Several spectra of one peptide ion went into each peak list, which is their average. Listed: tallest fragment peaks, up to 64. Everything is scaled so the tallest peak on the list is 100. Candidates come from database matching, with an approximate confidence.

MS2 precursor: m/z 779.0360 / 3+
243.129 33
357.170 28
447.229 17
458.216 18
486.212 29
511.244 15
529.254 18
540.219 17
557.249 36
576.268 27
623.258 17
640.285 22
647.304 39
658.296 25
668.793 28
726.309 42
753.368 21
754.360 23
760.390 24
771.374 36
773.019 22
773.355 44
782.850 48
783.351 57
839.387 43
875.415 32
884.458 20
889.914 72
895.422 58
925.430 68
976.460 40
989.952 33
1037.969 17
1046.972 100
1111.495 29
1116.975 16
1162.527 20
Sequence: LENEATLLDSSGETDLAEYHK, 0.99
Modifications: none
Explained intensity: 91%
Residues whose order the peaks leave open: G12-E13, Y19-K21
Fragment matches: {"1046.972": "y19^2", "889.914": "y16^2", "925.430": "y17^2", "783.351": "y14^2+i", "782.850": "y14^2", "773.355": "precursor-17^3", "839.387": "y15^2", "726.309": "y13^2", "976.460": "y8", "647.304": "y5", "557.249": "b5", "771.374": "b7", "243.129": "b2", "989.952": "y18^2", "875.415": "y7", "486.212": "b4", "1111.495": "y20^2", "357.170": "b3", "668.793": "y12^2", "576.268": "y4", "658.296": "b6", "760.390": "y6", "754.360": "b7-17", "773.019": "precursor-18^3", "640.285": "b6-18", "753.368": "b7-18", "1162.527": "y10", "884.458": "b8", "458.216": "a4", "529.254": "a5", "447.229": "y3", "540.219": "b5-17", "1037.969": "y19-18^2"}

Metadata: Species: Zea mays. Fragmentation | CID.